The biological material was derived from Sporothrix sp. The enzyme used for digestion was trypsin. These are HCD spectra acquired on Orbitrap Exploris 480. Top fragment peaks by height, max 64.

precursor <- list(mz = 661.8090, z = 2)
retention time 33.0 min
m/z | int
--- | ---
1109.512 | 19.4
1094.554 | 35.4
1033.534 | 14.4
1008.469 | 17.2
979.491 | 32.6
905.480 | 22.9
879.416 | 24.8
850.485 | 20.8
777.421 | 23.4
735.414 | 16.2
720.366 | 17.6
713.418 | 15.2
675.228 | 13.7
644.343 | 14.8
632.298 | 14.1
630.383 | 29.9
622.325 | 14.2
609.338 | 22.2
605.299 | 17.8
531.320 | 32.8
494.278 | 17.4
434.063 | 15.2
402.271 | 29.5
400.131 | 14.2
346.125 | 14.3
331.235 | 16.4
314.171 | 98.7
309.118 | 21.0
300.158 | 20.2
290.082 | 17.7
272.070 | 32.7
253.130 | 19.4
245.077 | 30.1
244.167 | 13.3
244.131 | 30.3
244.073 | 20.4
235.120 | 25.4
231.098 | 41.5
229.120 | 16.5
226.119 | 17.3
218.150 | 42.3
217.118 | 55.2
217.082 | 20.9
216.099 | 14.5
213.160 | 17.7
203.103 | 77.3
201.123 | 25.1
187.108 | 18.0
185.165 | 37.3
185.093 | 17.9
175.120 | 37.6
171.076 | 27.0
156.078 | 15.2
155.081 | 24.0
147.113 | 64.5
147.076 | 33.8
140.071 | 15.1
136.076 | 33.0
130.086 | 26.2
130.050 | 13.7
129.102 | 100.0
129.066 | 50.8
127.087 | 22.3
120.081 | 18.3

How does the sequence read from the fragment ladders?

The precursor ion (m/z 661.8090, charge 2+) has a neutral mass of 1321.603 Da.

From the C-terminus, the y series, with water plus one proton (19.018) as its origin:
y1 147.113: +128.095 = K
y2 218.150: +71.037 = A
y3 331.235: +113.085 = L/I
y4 402.271: +71.036 = A
y5 531.320: +129.049 = E
y6 630.383: +99.063 = V
y7 777.421: +147.038 = M(+15.99)
y8 905.480: +128.059 = Q
y9 1033.534: +128.054 = Q
MH+ - last y ion: 289.08 = a gap, perhaps C(+57.02) + E

That gives (289.08 Da)QQM(ox)VEALAK; these steps do not settle the rest. Read L as L or I.

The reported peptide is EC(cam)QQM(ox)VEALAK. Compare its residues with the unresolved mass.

The gap of 289.08 is EC(cam), calculated 289.073.
Calculated mass 1321.601 Da; observed 1321.603 Da.

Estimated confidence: 0.99
Marked peaks: y(1)-H2O 129.102; y(1)-NH3 130.086; y(1) 147.113; y(2)-NH3 201.123; y(2) 218.150; b(2)-H2O 272.070; b(2) 290.082; int. VEA 300.158; int. EAL 314.171; y(3) 331.235; b(3)-H2O 400.131; y(4) 402.271; y(5) 531.320; y(6) 630.383; b(5)-H2O 675.228; y(7)-CH4SO 713.418; y(7) 777.421; y(8) 905.480; y(9) 1033.534